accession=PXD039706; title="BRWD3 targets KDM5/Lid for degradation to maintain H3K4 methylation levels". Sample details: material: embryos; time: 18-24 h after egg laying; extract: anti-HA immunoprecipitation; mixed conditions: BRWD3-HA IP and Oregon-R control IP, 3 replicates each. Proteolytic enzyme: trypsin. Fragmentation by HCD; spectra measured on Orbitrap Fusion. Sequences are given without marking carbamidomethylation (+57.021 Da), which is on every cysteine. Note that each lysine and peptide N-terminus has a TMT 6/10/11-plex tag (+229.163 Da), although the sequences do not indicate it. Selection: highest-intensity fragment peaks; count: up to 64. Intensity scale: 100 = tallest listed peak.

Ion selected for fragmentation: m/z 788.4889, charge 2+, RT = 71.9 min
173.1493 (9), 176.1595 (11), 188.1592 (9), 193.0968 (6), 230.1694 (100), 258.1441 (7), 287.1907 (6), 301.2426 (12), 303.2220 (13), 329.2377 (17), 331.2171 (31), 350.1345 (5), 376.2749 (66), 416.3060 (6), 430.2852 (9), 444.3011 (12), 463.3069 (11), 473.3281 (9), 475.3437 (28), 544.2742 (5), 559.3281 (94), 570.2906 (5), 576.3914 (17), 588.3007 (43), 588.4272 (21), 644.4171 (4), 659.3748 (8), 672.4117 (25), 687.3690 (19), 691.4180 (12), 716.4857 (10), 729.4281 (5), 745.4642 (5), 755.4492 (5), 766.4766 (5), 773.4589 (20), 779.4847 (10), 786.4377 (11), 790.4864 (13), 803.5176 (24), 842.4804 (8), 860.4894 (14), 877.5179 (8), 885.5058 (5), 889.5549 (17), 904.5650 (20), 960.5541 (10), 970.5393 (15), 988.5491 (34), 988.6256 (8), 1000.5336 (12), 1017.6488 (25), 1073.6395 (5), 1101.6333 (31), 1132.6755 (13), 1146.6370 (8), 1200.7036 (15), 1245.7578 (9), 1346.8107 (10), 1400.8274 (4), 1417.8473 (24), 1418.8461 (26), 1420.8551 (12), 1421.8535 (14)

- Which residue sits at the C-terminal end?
  Lysine, symbol K.

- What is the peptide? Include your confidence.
  TLDLTSQLVK
P(correct): 99%

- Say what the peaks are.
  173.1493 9 unknown
176.1595 11 unknown
188.1592 9 unknown
193.0968 6 unknown
230.1694 100 intact tag
258.1441 7 unknown
287.1907 6 unknown
301.2426 12 unknown
303.2220 13 a1
329.2377 17 unknown
331.2171 31 b1
350.1345 5 unknown
376.2749 66 y1
416.3060 6 a2
430.2852 9 unknown
444.3011 12 b2
463.3069 11 unknown
473.3281 9 unknown
475.3437 28 y2
544.2742 5 unknown
559.3281 94 b3
570.2906 5 unknown
576.3914 17 unknown
588.3007 43 unknown
588.4272 21 y3
644.4171 4 a4
659.3748 8 unknown
672.4117 25 b4
687.3690 19 unknown
691.4180 12 unknown
716.4857 10 y4
729.4281 5 unknown
745.4642 5 a5
755.4492 5 b5-H2O
766.4766 5 unknown
773.4589 20 b5
779.4847 10 prec-H2O 2+
786.4377 11 unknown
790.4864 13 unknown
803.5176 24 y5
842.4804 8 b6-H2O
860.4894 14 b6
877.5179 8 unknown
885.5058 5 unknown
889.5549 17 unknown
904.5650 20 y6
960.5541 10 a7
970.5393 15 b7-H2O
988.5491 34 b7
988.6256 8 unknown
1000.5336 12 unknown
1017.6488 25 y7
1073.6395 5 a8
1101.6333 31 b8
1132.6755 13 y8
1146.6370 8 unknown
1200.7036 15 b9
1245.7578 9 y9
1346.8107 10 unknown
1400.8274 4 unknown
1417.8473 24 unknown
1418.8461 26 unknown
1420.8551 12 unknown
1421.8535 14 unknown

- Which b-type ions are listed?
  b1, b2, b3, b4, b5, b6, b7, b8 and b9.

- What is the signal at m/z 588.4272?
  m/z 588.4272 represents y3, namely the last 3 residues (LVK), charge 1+.